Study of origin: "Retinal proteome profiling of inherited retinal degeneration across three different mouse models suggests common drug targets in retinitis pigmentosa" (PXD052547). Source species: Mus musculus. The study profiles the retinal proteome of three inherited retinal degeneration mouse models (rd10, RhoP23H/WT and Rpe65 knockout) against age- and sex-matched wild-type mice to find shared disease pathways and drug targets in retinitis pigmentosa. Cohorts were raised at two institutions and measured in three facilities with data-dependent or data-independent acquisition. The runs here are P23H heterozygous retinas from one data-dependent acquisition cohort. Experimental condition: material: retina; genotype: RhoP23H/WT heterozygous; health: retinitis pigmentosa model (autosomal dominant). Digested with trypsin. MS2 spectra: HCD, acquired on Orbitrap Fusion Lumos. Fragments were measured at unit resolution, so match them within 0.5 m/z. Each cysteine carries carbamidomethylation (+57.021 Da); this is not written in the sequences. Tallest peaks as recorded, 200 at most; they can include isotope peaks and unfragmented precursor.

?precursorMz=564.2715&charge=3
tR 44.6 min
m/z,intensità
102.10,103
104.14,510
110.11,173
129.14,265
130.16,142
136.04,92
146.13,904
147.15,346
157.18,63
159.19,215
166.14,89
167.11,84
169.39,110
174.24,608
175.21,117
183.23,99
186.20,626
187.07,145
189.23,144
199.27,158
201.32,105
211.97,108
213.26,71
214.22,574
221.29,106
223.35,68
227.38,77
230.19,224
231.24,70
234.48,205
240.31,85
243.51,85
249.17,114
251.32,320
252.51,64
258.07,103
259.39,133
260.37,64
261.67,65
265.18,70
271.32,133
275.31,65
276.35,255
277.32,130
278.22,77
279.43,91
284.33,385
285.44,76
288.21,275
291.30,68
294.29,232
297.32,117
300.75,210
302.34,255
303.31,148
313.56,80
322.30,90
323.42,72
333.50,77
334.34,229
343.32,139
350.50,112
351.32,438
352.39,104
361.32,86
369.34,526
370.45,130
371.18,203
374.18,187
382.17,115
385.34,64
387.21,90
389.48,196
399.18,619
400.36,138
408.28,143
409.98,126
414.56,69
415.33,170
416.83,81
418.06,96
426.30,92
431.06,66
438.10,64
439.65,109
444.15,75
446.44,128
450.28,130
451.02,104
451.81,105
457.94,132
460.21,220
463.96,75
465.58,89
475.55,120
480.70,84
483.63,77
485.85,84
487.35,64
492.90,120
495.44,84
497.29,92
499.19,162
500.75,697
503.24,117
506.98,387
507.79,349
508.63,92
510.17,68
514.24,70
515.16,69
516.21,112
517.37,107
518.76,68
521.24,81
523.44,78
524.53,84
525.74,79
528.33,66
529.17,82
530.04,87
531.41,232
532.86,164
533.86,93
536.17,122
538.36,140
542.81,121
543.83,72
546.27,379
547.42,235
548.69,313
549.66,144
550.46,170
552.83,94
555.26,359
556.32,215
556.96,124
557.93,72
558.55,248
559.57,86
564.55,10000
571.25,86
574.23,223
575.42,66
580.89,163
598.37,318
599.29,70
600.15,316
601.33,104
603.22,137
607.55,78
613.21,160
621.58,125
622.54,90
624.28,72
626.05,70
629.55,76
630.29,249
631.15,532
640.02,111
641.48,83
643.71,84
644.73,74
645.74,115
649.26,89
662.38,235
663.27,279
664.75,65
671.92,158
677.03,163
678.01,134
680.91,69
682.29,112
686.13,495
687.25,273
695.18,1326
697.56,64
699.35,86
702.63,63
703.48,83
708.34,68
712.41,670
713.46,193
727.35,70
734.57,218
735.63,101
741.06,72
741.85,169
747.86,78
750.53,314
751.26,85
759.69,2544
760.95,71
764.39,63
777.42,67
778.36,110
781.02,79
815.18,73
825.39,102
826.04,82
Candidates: {"GDGAALQEMTSQINQK": 0.55}
Measured neutral mass: 1689.793 Da
Ions assigned: [(104.14, "Imm-M"), (129.14, "y1-H2O"), (230.19, "b3"), (558.55, "p-H2O+++"), (630.29, "y5"), (759.69, "y14++")]